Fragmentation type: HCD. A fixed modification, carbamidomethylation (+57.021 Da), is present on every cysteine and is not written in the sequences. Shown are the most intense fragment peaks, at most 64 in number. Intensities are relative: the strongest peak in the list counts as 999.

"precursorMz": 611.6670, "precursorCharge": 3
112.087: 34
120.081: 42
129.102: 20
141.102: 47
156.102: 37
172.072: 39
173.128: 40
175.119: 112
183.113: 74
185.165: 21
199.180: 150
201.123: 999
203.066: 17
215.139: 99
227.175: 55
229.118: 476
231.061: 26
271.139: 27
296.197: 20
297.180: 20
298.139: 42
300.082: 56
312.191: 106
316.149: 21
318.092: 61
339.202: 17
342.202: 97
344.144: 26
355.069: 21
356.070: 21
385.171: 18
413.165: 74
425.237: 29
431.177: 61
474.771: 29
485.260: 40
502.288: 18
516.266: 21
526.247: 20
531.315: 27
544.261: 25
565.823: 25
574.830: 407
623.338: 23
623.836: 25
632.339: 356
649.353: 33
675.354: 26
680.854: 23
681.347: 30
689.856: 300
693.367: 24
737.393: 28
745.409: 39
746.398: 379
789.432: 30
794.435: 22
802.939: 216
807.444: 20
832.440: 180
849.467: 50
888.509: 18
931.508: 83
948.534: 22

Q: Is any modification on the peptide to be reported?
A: The answer is no.

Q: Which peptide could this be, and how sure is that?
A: DLLLDDSLVSIFGNRR
How sure: confident, 99%

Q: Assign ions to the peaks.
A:
175.119: y1
502.288: y4
649.353: y5
849.467: y7
425.237: y7²⁺
948.534: y8
474.771: y8²⁺
531.315: y9²⁺
574.830: y10²⁺
632.339: y11²⁺
689.856: y12²⁺
746.398: y13²⁺
802.939: y14²⁺
229.118: b2
342.202: b3
485.260: y4-NH3
745.409: y6-NH3
832.440: y7-NH3
931.508: y8-NH3
565.823: y10-H2O²⁺
623.338: y11-H2O²⁺
680.854: y12-H2O²⁺
681.347: y12-NH3²⁺
737.393: y13-H2O²⁺
201.123: a2
172.072: int. GN
199.180: int. LL-CO
203.066: int. DS
227.175: int. LL
231.061: int. DD
298.139: int. DSL-H2O
300.082: int. DDS-H2O
316.149: int. DSL
318.092: int. DDS
344.144: int. LDD
431.177: int. LDDS
112.087: immonium R-NH3
120.081: immonium F
623.836: y11-H2O²⁺+i